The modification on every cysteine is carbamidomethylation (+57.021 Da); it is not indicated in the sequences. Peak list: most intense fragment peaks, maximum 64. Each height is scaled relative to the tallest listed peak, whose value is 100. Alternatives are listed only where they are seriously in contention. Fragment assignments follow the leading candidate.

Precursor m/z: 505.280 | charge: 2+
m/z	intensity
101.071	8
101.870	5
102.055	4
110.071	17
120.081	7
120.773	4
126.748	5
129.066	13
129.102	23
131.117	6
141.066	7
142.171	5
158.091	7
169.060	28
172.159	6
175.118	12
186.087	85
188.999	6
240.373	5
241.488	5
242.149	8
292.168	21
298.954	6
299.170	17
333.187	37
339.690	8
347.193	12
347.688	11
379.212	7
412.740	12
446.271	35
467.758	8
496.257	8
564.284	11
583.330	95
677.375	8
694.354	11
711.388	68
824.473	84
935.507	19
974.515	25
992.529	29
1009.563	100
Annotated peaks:
ion	m/z
y1 +R	175.118
y3 +GT	333.187
y4 +L	446.271
y5 +H	583.330
y5++	292.168
y6 +Q	711.388
y7 +L	824.473
y7++	412.740
b2 +GQ	186.087
b3 +L	299.170
b5 +QH	564.284
b6 +L	677.375
y6-NH3	694.354
y6-H2O++	347.193
y6-NH3++	347.688
y8-NH3	935.507
y8-H2O++	467.758
b2-NH3	169.060
a2	158.091
internal QL	242.149
imm Q	101.071
imm H	110.071
Peptide: GQLQHLGTR
Posterior probability: 99%
Modified residues: none
Chemical formula: C42H72N16O13
Calculated mass: 1008.5465 Da
Bond coverage: 6 of 8
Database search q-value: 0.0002
Neutral mass: 1008.545 Da
Order not fixed by the main ion series: G1-Q2, G7-T8

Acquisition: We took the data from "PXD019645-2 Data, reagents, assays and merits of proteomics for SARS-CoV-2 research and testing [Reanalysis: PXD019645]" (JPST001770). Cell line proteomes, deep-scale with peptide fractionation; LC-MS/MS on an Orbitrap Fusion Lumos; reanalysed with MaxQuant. Digestion of the proteins employed trypsin. The peptides were measured on Orbitrap Fusion Lumos.